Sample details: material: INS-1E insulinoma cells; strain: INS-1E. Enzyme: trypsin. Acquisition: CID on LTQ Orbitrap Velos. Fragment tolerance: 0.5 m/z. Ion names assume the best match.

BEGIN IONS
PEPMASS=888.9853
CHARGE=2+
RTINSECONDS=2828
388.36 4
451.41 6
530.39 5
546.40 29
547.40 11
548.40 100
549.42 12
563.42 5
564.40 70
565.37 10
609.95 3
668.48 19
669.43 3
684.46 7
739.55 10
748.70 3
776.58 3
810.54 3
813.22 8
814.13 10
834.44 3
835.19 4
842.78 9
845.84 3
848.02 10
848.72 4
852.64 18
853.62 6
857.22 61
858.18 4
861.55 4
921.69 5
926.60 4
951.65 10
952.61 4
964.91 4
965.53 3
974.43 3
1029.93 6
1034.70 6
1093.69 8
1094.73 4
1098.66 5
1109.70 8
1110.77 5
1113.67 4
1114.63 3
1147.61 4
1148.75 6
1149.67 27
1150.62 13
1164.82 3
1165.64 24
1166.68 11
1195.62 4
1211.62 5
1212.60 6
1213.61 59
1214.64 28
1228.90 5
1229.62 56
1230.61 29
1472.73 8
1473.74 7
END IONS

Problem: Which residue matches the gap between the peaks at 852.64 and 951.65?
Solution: Gap of 99.01 observed, consistent with residue mass 99.07 for valine (V).

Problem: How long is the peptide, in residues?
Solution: The peptide has 10 residues.

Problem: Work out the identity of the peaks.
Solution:
| m/z | ion |
|---|---|
| 451.41 | y1 |
| 530.39 | y2-H2O |
| 546.40 | y7-H2O²⁺ |
| 548.40 | y2 |
| 549.42 | y2 M+1 |
| 668.48 | b3 |
| 669.43 | b3 M+1 |
| 739.55 | b4 |
| 834.44 | b5-H2O |
| 852.64 | b5 |
| 853.62 | b5 M+1 |
| 951.65 | b6 |
| 952.61 | b6 M+1 |
| 1109.70 | y7 |
| 1110.77 | y7 M+1 |
| 1211.62 | b8-H2O |
| 1229.62 | b8 |
| 1230.61 | b8 M+1 |

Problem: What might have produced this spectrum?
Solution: (itraq8)-TFDAIVM(diox)DPK(itraq8), 90%

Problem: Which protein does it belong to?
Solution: Protein disulfide-isomerase A4 (Pdia4, P38659, Rattus norvegicus), residues 532 to 541.